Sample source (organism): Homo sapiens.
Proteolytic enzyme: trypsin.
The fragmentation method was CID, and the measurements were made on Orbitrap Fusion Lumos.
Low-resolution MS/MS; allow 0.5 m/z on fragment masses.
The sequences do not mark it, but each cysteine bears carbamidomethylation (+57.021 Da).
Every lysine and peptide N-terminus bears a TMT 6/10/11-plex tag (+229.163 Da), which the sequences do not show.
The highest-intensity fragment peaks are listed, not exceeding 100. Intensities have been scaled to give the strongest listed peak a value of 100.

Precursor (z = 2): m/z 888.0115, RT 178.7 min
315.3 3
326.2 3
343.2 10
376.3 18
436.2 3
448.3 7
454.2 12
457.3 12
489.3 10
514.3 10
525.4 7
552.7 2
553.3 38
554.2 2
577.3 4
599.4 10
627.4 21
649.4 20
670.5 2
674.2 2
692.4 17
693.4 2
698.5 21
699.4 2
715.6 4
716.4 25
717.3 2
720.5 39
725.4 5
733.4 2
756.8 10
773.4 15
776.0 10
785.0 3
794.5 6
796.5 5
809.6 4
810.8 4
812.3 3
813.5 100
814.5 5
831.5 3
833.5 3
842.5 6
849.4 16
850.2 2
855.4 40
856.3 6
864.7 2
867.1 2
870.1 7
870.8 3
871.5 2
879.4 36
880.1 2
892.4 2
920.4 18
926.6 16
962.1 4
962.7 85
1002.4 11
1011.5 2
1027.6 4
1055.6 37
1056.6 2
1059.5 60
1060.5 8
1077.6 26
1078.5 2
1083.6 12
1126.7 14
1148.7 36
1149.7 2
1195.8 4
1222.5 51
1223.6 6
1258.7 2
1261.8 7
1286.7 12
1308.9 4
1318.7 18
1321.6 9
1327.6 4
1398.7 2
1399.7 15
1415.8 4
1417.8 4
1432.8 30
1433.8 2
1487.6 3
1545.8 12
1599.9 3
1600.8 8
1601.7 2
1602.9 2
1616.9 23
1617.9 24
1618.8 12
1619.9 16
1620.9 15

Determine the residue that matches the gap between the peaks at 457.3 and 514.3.
With a residue mass of 57.0, glycine (G) matches the gap of 57.0.

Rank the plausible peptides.
LNGLADLEACIK
Probability: 0.99

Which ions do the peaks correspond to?
y1	376.3
y2	489.3
y3	649.4
y4	720.5
y5	849.4
y6	962.7
y7	1077.6
y8	1148.7
y9	1261.8
y10	1318.7
y11	1432.8
b1	343.2
b2	457.3
b3	514.3
b4	627.4
b5	698.5
b6	813.5
b7	926.6
b8	1055.6
b9	1126.7
b10	1286.7
b11	1399.7
y5-18	831.5
y11-17	1415.8
b6-17	796.5
a1	315.3
a4	599.4
a5	670.5
a8	1027.6
a10	1258.7
precursor-18^2+	879.4
b5 M+1	699.4
b6 M+1	814.5
y5 M+1	850.2
b8 M+1	1056.6
y7 M+1	1078.5
y8 M+1	1149.7
y11 M+1	1433.8

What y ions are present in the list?
y1, y2, y3, y4, y5, y6, y7, y8, y9, y10 and y11.

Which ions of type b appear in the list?
b1, b2, b3, b4, b5, b6, b7, b8, b9, b10 and b11.

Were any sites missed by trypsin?
None were missed.